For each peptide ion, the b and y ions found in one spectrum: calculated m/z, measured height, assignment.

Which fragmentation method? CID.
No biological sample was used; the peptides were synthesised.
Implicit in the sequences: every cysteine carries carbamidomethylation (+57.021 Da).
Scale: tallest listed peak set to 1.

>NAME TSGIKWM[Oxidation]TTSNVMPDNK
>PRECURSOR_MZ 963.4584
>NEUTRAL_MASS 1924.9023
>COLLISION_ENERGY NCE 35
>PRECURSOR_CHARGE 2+
m/z	интенсивность	отнесение
359.193	0.289	b4
376.183	0.024	y3
461.229	0.065	b8^2
473.235	0.798	y4
487.287	0.042	b5
503.237	0.008	y9^2
555.268	0.009	b10^2
604.276	0.324	y5
612.290	0.013	b11^2
627.279	0.010	y11^2
661.824	0.009	b12^2
673.367	0.106	b6
703.344	0.061	y6
720.318	0.034	y12^2
727.344	0.059	b13^2
784.366	0.121	y13^2
817.387	0.214	y7
820.402	0.095	b7
833.384	0.032	b15^2
869.419	0.236	y15^2
890.406	0.045	b16^2
904.419	0.208	y8
912.935	0.064	y16^2
921.450	0.141	b8
1005.467	0.106	y9
1022.498	0.072	b9
1106.515	0.214	y10
1109.530	0.041	b10
1223.573	0.062	b11
1253.550	0.246	y11
1322.641	0.297	b12
1439.629	0.519	y12
1453.681	1.000	b13
1550.734	0.040	b14
1567.724	0.161	y13
1665.761	0.276	b15
1737.830	0.007	y15
1779.804	0.026	b16
//

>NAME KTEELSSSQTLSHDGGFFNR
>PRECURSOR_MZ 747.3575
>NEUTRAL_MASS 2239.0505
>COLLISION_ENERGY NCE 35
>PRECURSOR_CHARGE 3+
m/z	интенсивность	отнесение
230.150	0.021	b2
289.162	0.016	y2
292.153	0.002	y4^2
301.163	0.055	b5^2
349.174	0.010	y6^2
359.193	0.023	b3
388.195	0.008	b7^2
436.230	0.043	y3
475.217	0.161	y8^2
488.235	0.050	b4
495.741	0.013	b9^2
518.733	0.086	y9^2
546.264	0.048	b10^2
575.275	0.074	y10^2
583.299	0.104	y4
601.319	0.110	b5
625.799	0.079	y11^2
640.320	0.093	y5
646.322	0.030	b12^2
688.351	0.065	b6
697.342	0.433	y6
714.852	0.105	b13^2
733.345	0.153	y13^2
772.365	0.135	b14^2
775.383	0.045	b7
776.861	0.091	y14^2
800.876	0.024	b15^2
812.369	0.373	y7
820.377	0.384	y15^2
829.387	0.052	b16^2
862.415	0.042	b8
876.919	0.276	y16^2
902.921	0.042	b17^2
941.440	0.209	y17^2
949.427	0.165	y8
976.455	0.014	b18^2
990.474	0.052	b9
1005.961	0.482	y18^2
1033.477	0.072	b19^2
1036.459	0.279	y9
1056.485	1.000	y19^2
1091.521	0.058	b10
1149.544	0.049	y10
1204.606	0.069	b11
1250.591	0.045	y11
1291.638	0.039	b12
1378.650	0.006	y12
1465.682	0.005	y13
1552.714	0.005	y14
1639.746	0.004	y15
1752.830	0.003	y16
//

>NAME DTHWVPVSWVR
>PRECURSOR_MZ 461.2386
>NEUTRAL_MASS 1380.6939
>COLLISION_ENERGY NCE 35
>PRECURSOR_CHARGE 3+
m/z	интенсивность	отнесение
175.119	0.054	y1
217.082	0.021	b2
230.637	0.034	y3^2
270.614	0.003	b4^2
274.153	0.336	y4^2
274.187	0.336	y2
320.148	0.081	b5^2
354.141	0.045	b3
368.674	0.562	b6^2
372.214	0.979	y6^2
418.208	1.000	b7^2
421.748	0.023	y7^2
514.787	0.014	y8^2
540.220	0.034	b4
547.299	0.941	y4
554.764	0.026	b9^2
583.317	0.021	y9^2
604.298	0.022	b10^2
633.841	0.017	y10^2
639.289	0.509	b5
646.367	0.080	y5
736.341	0.041	b6
743.420	0.116	y6
835.410	0.111	b7
922.442	0.014	b8
//

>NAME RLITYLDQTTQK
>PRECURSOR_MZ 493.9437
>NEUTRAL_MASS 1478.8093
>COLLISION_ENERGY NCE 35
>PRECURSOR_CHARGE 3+
m/z	интенсивность	отнесение
147.113	0.035	y1
188.613	0.001	y3^2
192.142	0.001	b3^2
239.137	0.006	y4^2
242.666	0.014	b4^2
270.192	0.006	b2
275.171	0.043	y2
303.166	0.061	y5^2
324.197	0.056	b5^2
360.680	0.253	y6^2
376.219	0.185	y3
380.739	0.610	b6^2
383.277	0.080	b3
417.222	0.370	y7^2
438.253	0.175	b7^2
477.267	0.250	y4
484.324	0.183	b4
498.753	0.002	y8^2
502.282	0.060	b8^2
549.277	0.018	y9^2
552.806	0.204	b9^2
603.330	0.048	b10^2
605.325	0.218	y5
647.388	1.000	b5
662.361	0.001	y11^2
667.359	0.189	b11^2
720.352	0.675	y6
760.472	0.238	b6
833.436	0.076	y7
875.499	0.049	b7
996.500	0.003	y8
1003.557	0.007	b8
1104.605	0.002	b9
//

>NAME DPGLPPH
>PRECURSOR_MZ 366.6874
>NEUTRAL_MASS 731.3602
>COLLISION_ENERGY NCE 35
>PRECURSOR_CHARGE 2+
m/z	интенсивность	отнесение
156.077	0.054	y1
213.087	0.093	b2
232.137	0.001	y4^2
253.130	0.015	y2
260.648	0.007	y5^2
270.108	0.158	b3
309.174	0.167	y6^2
350.182	1.000	y3
383.193	0.627	b4
463.266	0.047	y4
480.245	0.004	b5
520.288	0.191	y5
577.298	0.008	b6
617.341	0.001	y6
//

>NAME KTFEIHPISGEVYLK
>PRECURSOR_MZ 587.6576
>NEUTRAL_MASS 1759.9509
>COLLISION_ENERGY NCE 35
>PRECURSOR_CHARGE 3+
m/z	интенсивность	отнесение
189.113	0.001	b3^2
212.134	0.012	y3^2
230.150	0.009	b2
253.634	0.001	b4^2
260.197	0.015	y2
310.176	0.001	b5^2
326.189	0.001	y5^2
354.700	0.002	y6^2
377.218	0.002	b3
378.706	0.050	b6^2
398.216	0.001	y7^2
423.260	0.015	y3
427.232	0.019	b7^2
483.774	0.041	b8^2
503.284	0.339	y9^2
506.261	0.050	b4
522.329	0.044	y4
527.290	0.036	b9^2
571.814	0.028	y10^2
619.345	0.033	b5
620.322	0.041	b11^2
628.356	0.209	y11^2
651.371	0.008	y5
669.856	0.051	b12^2
692.877	0.019	y12^2
708.393	0.042	y6
756.404	0.279	b6
766.411	0.353	y13^2
795.425	0.302	y7
807.930	0.153	b14^2
816.935	1.000	y14^2
853.457	0.003	b7
908.509	0.036	y8
966.541	0.002	b8
1005.562	0.221	y9
1053.573	0.001	b9
1110.594	0.003	b10
1142.620	0.022	y10
1239.637	0.001	b11
1255.704	0.003	y11
1338.705	0.002	b12
1384.747	0.002	y12
1501.769	0.001	b13
1531.816	0.001	y13
//

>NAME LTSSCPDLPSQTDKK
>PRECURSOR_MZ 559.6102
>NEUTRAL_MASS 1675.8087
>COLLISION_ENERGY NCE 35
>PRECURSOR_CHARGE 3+
m/z	интенсивность	отнесение
215.139	0.062	b2
246.145	0.003	y4^2
275.208	0.022	y2
302.171	0.002	b3
310.174	0.001	y5^2
389.203	0.005	b4
390.235	0.006	y3
402.217	0.017	y7^2
458.759	0.093	y8^2
491.282	0.003	y4
516.272	0.010	y9^2
549.234	0.049	b5
564.798	0.010	y10^2
619.341	0.002	y5
644.814	0.046	y11^2
646.286	0.007	b6
688.330	0.058	y12^2
706.373	0.010	y6
731.846	1.000	y13^2
761.313	0.017	b7
765.859	0.008	b14^2
782.370	0.186	y14^2
803.426	0.016	y7
874.398	0.009	b8
916.510	0.004	y8
971.450	0.005	b9
1031.537	0.002	y9
1128.589	0.003	y10
1186.541	0.001	b11
//

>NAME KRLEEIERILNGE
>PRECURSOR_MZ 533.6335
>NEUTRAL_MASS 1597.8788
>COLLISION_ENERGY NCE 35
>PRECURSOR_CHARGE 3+
m/z	интенсивность	отнесение
148.060	0.001	y1
205.082	0.034	y2
264.169	0.005	b4^2
285.203	0.012	b2
319.125	0.030	y3
328.690	0.022	b5^2
351.201	0.003	y6^2
385.232	0.048	b6^2
398.287	0.038	b3
432.209	0.011	y4
449.753	0.023	b7^2
472.264	0.009	y8^2
527.330	0.077	b4
527.804	0.077	b8^2
536.785	0.001	y9^2
545.293	0.005	y5
584.346	0.091	b9^2
601.307	0.003	y10^2
640.888	0.228	b10^2
656.373	0.024	b5
697.909	0.209	b11^2
701.394	0.012	y6
726.420	1.000	b12^2
735.899	0.131	y12^2
769.457	0.008	b6
830.437	0.017	y7
898.499	0.003	b7
943.521	0.005	y8
1054.600	0.001	b8
1072.563	0.001	y9
1167.684	0.001	b9
//

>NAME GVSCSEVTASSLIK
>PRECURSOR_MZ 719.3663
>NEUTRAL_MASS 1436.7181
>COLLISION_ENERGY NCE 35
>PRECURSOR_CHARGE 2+
m/z	интенсивность	отнесение
244.129	0.047	b3
260.197	0.094	y2
360.219	0.014	y7^2
373.281	0.112	y3
404.160	0.046	b4
460.313	0.448	y4
474.274	0.078	y9^2
491.192	0.058	b5
547.345	0.569	y5
597.805	0.243	y11^2
618.382	0.495	y6
620.234	0.224	b6
641.321	1.000	y12^2
690.856	0.104	y13^2
818.498	0.634	y8
820.351	0.234	b8
891.388	0.251	b9
947.541	0.394	y9
978.420	0.695	b10
1034.573	0.571	y10
1065.452	0.067	b11
1178.536	0.046	b12
1194.604	0.090	y11
1281.635	0.161	y12
1291.620	0.278	b13
//

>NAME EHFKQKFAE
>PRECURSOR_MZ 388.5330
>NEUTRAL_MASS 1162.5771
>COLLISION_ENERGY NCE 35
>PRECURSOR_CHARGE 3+
m/z	интенсивность	отнесение
148.060	0.694	y1
219.098	0.097	y2
267.109	0.156	b2
271.640	0.012	b4^2
311.663	0.150	y5^2
335.669	0.016	b5^2
366.166	0.059	y3
375.711	0.268	y6^2
399.716	0.002	b6^2
414.177	0.037	b3
449.245	1.000	y7^2
473.251	0.072	b7^2
494.261	0.075	y4
508.769	0.731	b8^2
517.775	0.229	y8^2
542.272	0.091	b4
622.320	0.096	y5
670.331	0.005	b5
750.414	0.091	y6
798.426	0.002	b6
897.483	0.002	y7
//

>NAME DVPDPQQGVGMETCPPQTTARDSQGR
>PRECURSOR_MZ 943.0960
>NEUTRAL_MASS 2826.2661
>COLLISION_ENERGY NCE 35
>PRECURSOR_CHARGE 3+
m/z	интенсивность	отнесение
281.633	0.001	y5^2
312.155	0.006	b3
360.199	0.005	y3
395.202	0.011	y7^2
427.182	0.015	b4
445.726	0.005	y8^2
447.231	0.049	y4
496.249	0.025	y9^2
524.235	0.008	b5
560.279	0.014	y10^2
562.258	0.030	y5
652.294	0.014	b6
657.331	0.380	y12^2
718.359	0.025	y6
737.347	0.080	y13^2
780.352	0.070	b7
787.871	0.087	y14^2
789.396	0.040	y7
837.374	0.044	b8
852.392	0.107	y15^2
890.444	0.049	y8
917.912	0.127	y16^2
936.442	0.006	b9
946.423	0.118	y17^2
991.492	0.012	y9
993.464	0.037	b10
995.957	0.113	y18^2
1024.468	0.396	y19^2
1088.497	0.136	y20^2
1124.504	0.038	b11
1133.515	0.064	b21^2
1152.526	0.021	y21^2
1201.053	0.791	y22^2
1216.603	0.018	y11
1234.544	0.020	b23^2
1253.547	0.034	b12
1258.566	0.175	y23^2
1298.574	0.046	b24^2
1307.093	1.000	y24^2
1313.656	0.011	y12
1327.084	0.030	b25^2
1354.594	0.015	b13
1356.627	0.005	y25^2
1514.625	0.066	b14
1574.734	0.002	y14
1708.731	0.002	b16
1836.789	0.005	b17
1937.837	0.002	b18
//